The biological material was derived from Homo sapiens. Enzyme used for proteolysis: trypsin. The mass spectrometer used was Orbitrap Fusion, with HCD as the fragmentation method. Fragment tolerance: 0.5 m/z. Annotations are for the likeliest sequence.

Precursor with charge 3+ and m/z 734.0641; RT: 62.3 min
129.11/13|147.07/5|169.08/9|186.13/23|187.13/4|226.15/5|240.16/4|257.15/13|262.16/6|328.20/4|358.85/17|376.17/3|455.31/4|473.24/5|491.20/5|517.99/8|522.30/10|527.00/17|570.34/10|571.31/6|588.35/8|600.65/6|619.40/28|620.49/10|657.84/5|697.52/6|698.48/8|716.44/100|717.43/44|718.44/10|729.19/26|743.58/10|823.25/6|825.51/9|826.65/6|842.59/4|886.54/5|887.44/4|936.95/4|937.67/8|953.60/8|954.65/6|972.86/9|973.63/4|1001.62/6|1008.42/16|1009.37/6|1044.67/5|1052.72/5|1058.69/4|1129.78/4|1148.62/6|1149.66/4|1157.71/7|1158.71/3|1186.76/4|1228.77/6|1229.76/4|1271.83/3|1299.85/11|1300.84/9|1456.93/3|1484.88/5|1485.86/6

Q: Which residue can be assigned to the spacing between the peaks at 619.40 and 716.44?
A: The match is proline (P): gap 97.04, residue mass 97.05.

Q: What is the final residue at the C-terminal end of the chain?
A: Lysine, i.e. K.

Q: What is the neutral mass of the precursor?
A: It is 2199.170 Da, since (m/z − 1.00728) × 3 gives that value.

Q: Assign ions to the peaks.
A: 147.07 = y1 +K; 262.16 = y2 +D; 522.30 = y4 +PY; 619.40 = y5 +P; 716.44 = y6 +P; 358.85 = y6(2+); 886.54 = y8 +GI; 1001.62 = y9 +D; 1148.62 = y10 +F; 823.25 = y14(2+); 972.86 = y17(2+) +ALD; 1008.42 = y18(2+) +A; 186.13 = b2 +GQ; 257.15 = b3 +A; 328.20 = b4 +A; 825.51 = b8; 953.60 = b9 +K; 1052.72 = b10 +V; 527.00 = b10(2+); 600.65 = b11(2+) +F; 657.84 = b12(2+) +D; 1484.88 = b14 +GI; 698.48 = y6-H2O; 169.08 = b2-NH3; 240.16 = b3-NH3; 517.99 = b10-H2O(2+); 129.11 = y1-H2O or b3(2+); 620.49 = y5 isotope; 717.43 = y6 isotope; 826.65 = b8 isotope; 954.65 = b9 isotope; 1149.66 = y10 isotope; 1485.86 = b14 isotope

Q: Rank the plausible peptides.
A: GQAALDRLKVFDGIPPPYDK (secure, 99%)